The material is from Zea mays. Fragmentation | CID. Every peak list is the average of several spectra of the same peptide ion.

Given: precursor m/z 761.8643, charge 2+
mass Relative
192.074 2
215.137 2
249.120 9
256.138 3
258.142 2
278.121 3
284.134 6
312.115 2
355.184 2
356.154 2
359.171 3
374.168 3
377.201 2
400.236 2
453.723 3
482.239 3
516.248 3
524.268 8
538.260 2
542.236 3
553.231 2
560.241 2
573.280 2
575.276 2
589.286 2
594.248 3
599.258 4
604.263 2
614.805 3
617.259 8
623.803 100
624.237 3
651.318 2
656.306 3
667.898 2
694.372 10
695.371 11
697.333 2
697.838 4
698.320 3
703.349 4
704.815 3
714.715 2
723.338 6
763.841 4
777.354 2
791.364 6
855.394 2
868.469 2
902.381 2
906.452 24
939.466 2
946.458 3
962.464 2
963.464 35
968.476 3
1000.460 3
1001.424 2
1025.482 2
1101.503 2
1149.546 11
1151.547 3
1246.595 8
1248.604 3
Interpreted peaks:
y3 +ETK: 377.201
y4 +F: 524.268
y6 +GL: 694.372
y8 +PD: 906.452
y8++: 453.723
y9 +G: 963.464
y9++: 482.239
y10 +W: 1149.546
y10++: 575.276
y11 +P: 1246.595
y11++: 623.803
y12++ +F: 697.333
b3 +EFP: 374.168
b4 +W: 560.241
b5 +G: 617.259
y9-NH3: 946.458
y11-H2O++: 614.805
b3-H2O: 356.154
b4-H2O: 542.236
b5-H2O: 599.258
a2: 249.120
internal-PW-CO: 256.138
internal-PW: 284.134
internal-PWGPD: 553.231
y12++ isotope: 697.838
Leading candidate: EFPWGPDGLFETK - firm, 99%
Elemental formula: C73H99N15O21
Share of listed intensity explained: 70%
Bond coverage: 8 of 12